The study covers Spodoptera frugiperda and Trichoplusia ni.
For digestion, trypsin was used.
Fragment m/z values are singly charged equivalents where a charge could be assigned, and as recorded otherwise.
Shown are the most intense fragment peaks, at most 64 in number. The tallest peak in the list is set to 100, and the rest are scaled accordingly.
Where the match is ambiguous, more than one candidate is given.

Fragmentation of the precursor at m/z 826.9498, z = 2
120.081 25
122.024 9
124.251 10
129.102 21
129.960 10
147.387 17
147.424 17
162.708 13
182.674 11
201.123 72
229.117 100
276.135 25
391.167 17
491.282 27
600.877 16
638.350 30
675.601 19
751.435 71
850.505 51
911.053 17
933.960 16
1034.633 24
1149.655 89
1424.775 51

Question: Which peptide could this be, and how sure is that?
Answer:
  VEFQDALVLFSEKK (99%)

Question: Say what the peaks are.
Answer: 229.117 b2, 1149.655 y10, 201.123 a2, 751.435 y6, 850.505 y7, 1424.775 y12, 638.350 y5, 491.282 y4, 276.135 internal FQ, 120.081 imm(F), 1034.633 y9, 129.102 y1-H2O